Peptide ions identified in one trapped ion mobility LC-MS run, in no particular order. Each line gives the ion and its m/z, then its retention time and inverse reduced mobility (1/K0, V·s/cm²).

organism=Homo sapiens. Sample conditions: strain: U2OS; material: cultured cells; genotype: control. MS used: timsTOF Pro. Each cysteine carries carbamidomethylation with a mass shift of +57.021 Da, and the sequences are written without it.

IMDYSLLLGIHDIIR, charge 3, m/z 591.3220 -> 1/K0 0.910, RT 33.5 min
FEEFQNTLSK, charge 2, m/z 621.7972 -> 1/K0 0.941, RT 15.1 min
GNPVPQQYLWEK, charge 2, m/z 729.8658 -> 1/K0 1.009, RT 19.4 min
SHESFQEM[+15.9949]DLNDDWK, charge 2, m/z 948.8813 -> 1/K0 1.120, RT 15.4 min
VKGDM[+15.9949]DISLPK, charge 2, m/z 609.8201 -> 1/K0 0.938, RT 11.1 min
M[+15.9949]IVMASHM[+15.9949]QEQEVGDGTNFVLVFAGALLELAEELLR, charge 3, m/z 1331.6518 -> 1/K0 1.220, RT 47.3 min
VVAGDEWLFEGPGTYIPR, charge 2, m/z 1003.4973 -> 1/K0 1.175, RT 30.2 min
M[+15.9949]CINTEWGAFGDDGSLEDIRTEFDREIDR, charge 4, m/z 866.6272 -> 1/K0 1.068, RT 30.5 min
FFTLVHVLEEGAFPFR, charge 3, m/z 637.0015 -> 1/K0 0.915, RT 36.1 min
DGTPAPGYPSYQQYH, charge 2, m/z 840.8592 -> 1/K0 1.050, RT 14.6 min
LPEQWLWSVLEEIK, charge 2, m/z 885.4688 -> 1/K0 1.126, RT 41.9 min
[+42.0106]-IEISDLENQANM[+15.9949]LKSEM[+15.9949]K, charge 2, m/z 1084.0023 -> 1/K0 1.222, RT 28.4 min
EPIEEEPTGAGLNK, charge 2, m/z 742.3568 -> 1/K0 1.005, RT 11.7 min
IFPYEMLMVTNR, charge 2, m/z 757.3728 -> 1/K0 1.051, RT 29.6 min
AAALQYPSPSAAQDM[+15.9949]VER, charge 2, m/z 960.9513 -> 1/K0 1.150, RT 16.7 min
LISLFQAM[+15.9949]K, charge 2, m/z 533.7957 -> 1/K0 0.873, RT 20.8 min
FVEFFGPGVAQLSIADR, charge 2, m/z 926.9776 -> 1/K0 1.177, RT 31.1 min
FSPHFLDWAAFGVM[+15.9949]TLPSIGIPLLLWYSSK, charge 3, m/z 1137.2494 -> 1/K0 1.161, RT 46.9 min
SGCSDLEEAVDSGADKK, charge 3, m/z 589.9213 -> 1/K0 0.877, RT 12.4 min
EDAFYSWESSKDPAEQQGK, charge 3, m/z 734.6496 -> 1/K0 0.898, RT 17.0 min
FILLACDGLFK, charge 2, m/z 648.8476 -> 1/K0 0.968, RT 29.8 min
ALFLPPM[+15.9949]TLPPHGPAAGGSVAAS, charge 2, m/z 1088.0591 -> 1/K0 1.260, RT 25.5 min
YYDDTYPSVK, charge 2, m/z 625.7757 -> 1/K0 0.974, RT 12.1 min
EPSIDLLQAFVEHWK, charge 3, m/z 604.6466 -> 1/K0 0.882, RT 36.7 min
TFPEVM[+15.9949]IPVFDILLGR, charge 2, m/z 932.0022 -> 1/K0 1.132, RT 42.4 min
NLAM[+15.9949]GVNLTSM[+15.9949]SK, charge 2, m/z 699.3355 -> 1/K0 0.994, RT 13.4 min
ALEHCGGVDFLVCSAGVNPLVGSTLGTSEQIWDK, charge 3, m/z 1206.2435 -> 1/K0 1.142, RT 33.8 min
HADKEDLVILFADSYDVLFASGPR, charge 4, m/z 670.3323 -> 1/K0 0.949, RT 38.2 min
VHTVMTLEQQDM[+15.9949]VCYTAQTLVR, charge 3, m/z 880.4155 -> 1/K0 1.006, RT 22.1 min
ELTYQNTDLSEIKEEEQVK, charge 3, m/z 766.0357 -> 1/K0 1.023, RT 18.5 min
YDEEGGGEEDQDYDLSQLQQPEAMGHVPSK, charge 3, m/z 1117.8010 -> 1/K0 1.044, RT 20.3 min
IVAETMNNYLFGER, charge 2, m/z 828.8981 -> 1/K0 1.056, RT 23.2 min
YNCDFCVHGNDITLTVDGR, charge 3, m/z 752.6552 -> 1/K0 0.927, RT 21.0 min
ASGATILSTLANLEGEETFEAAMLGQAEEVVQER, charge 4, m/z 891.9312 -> 1/K0 1.086, RT 43.0 min
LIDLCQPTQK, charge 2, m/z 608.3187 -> 1/K0 0.926, RT 14.5 min
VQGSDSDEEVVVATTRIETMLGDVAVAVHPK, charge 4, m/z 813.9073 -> 1/K0 1.052, RT 38.7 min
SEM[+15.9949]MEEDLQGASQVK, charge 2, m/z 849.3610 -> 1/K0 1.052, RT 12.0 min
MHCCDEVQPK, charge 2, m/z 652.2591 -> 1/K0 0.929, RT 0.5 min
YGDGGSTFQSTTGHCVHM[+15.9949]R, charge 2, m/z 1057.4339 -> 1/K0 1.187, RT 7.8 min
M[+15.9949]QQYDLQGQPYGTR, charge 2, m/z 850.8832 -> 1/K0 1.061, RT 12.7 min
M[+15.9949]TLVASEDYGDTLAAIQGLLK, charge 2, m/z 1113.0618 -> 1/K0 1.264, RT 35.5 min
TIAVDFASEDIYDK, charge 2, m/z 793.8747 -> 1/K0 1.048, RT 22.3 min
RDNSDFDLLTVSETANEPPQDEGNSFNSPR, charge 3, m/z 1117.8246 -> 1/K0 1.077, RT 23.3 min
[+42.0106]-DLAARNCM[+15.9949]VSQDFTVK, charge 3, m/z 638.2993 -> 1/K0 0.856, RT 18.8 min
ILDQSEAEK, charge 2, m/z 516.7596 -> 1/K0 0.856, RT 4.6 min
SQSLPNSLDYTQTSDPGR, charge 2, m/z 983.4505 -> 1/K0 1.146, RT 16.3 min
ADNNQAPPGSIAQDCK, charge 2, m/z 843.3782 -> 1/K0 1.056, RT 7.8 min
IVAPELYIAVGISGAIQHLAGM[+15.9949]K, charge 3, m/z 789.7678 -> 1/K0 1.080, RT 41.2 min
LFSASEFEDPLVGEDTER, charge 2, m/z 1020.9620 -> 1/K0 1.170, RT 26.1 min
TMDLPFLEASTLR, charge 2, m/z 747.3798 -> 1/K0 1.021, RT 29.8 min